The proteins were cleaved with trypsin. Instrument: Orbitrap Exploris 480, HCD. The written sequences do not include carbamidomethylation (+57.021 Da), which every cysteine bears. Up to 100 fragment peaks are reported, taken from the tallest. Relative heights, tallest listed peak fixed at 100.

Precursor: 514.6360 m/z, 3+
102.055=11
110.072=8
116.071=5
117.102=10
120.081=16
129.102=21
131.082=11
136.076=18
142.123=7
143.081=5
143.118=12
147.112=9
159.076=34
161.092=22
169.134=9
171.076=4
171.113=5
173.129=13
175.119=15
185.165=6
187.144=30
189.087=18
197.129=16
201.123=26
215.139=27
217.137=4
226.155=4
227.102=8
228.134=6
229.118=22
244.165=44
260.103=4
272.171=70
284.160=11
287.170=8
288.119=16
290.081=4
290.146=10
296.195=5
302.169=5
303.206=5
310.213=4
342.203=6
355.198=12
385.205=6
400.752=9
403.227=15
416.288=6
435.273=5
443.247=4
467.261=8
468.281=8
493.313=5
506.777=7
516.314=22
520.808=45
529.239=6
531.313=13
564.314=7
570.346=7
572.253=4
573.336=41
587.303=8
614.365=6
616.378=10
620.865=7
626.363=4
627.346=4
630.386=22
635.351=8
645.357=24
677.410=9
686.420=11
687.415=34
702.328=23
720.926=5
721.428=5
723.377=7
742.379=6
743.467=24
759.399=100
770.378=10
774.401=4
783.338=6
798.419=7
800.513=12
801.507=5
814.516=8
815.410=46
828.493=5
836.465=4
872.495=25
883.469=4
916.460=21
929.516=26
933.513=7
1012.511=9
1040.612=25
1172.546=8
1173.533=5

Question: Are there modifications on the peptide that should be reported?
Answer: None to report.

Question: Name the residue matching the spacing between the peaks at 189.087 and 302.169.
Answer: Observed 113.082, residue mass 113.084, matched to leucine or isoleucine (L/I).

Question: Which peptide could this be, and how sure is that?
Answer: TSITVPEKLPTSLR, probability 0.99

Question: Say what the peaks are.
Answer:
m/z 175.119: y1 +R
m/z 573.336: y5
m/z 287.170: y5++
m/z 686.420: y6 +L
m/z 814.516: y7 +K
m/z 1040.612: y9 +PE
m/z 520.808: y9++
m/z 570.346: y10++ +V
m/z 620.865: y11++ +T
m/z 677.410: y12++ +I
m/z 720.926: y13++ +S
m/z 189.087: b2 +TS
m/z 302.169: b3 +I
m/z 171.076: b2-H2O
m/z 284.160: b3-H2O
m/z 385.205: b4-H2O
m/z 161.092: a2
m/z 102.055: immonium E
m/z 721.428: y13++ M+1